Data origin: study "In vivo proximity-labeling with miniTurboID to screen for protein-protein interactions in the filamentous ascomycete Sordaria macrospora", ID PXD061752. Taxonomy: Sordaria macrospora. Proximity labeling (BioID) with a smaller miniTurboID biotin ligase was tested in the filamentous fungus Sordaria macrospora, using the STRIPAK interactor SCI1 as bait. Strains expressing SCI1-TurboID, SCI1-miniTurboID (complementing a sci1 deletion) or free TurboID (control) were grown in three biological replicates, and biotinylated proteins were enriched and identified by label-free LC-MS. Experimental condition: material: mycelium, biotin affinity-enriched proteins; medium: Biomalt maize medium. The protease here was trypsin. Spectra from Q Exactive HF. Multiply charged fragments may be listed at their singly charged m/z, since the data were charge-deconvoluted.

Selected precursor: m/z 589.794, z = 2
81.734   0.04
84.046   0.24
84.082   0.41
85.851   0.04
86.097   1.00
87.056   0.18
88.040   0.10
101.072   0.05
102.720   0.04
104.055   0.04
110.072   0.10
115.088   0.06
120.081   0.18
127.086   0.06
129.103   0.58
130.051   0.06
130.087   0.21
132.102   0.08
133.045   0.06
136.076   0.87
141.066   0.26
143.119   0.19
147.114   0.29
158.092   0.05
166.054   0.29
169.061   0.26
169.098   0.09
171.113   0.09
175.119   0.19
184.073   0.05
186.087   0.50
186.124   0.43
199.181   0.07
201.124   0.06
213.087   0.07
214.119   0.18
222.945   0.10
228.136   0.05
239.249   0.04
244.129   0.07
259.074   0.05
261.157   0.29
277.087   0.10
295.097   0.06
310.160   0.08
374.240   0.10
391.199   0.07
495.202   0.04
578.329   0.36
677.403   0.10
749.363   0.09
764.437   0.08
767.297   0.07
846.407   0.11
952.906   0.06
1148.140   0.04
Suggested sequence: ANNDSVGFLNK (0.99)
Calculated mass: 1177.5728 Da | Bonds covered: 7 of 10 | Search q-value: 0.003 | Taxon: Sordaria macrospora | Measured neutral mass: 1177.573 Da | Cleavage: one end was not made by the enzyme
Peak assignments:
- 147.114: y1+
- 261.157: y2+
- 374.240: y3+
- 578.329: y5+
- 677.403: y6+
- 764.437: y7+
- 186.087: b2+
- 129.103: y1-H2O+
- 130.087: y1-NH3+
- 244.129: y2-NH3+
- 169.061: b2-NH3+
- 158.092: a2+
- 391.199: SVGF internal
- 84.082: K-NH3 immonium
- 86.097: L/I immonium
- 87.056: N immonium
- 88.040: D immonium
- 120.081: F immonium